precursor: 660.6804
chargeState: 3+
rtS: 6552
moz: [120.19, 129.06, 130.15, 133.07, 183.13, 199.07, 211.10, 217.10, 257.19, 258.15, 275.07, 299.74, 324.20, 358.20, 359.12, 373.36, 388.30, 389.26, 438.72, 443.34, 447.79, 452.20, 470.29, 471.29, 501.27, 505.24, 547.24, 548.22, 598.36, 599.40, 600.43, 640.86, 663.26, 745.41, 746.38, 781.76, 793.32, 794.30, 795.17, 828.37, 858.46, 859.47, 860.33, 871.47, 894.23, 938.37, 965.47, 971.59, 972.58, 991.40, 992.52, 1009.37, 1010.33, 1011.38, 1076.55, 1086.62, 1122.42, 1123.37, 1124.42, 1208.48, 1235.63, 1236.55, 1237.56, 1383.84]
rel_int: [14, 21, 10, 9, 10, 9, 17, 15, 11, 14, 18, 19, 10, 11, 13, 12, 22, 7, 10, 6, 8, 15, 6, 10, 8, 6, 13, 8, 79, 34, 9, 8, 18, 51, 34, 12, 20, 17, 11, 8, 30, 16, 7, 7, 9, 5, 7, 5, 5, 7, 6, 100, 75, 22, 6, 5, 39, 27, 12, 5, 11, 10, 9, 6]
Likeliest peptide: DRFQDMTDILFPLIQK (very high, 99%)
Molecular formula: C90H142N22O26S; Calculated monoisotopic mass: 1979.0186 Da; Mass error: +0.4 ppm; Source protein: LOC100037132 protein (ecpas.L, A2RV60); Neutral mass: 1979.019 Da
Marked peaks:
120.19,Imm-F
129.06,y1-H2O
257.19,y2-H2O
258.15,y2-NH3
275.07,y2
299.74,y5^2
373.36,y6^2
388.30,y3
389.26,y3 iso1
447.79,b7^2
501.27,y4
505.24,b8^2
547.24,b4
598.36,y5
599.40,y5 iso1
745.41,y6
781.76,y13^2
793.32,b6
858.46,y7
859.47,y7 iso1
894.23,b7
971.59,y8
991.40,b8-H2O
1009.37,b8
1010.33,b8 iso1
1086.62,y9
1122.42,b9
1123.37,b9 iso1
1235.63,b10
1236.55,b10 iso1

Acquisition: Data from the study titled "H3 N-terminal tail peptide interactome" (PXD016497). The specimen is from Xenopus laevis. Experimental condition: material: egg extract; extract: biotinylated H3.3 N-terminal tail peptide pull-down, streptavidin beads. The protease used was trypsin. Mass spectrometer Orbitrap Fusion, fragmentation HCD. Fragment m/z values are accurate only to about 0.5.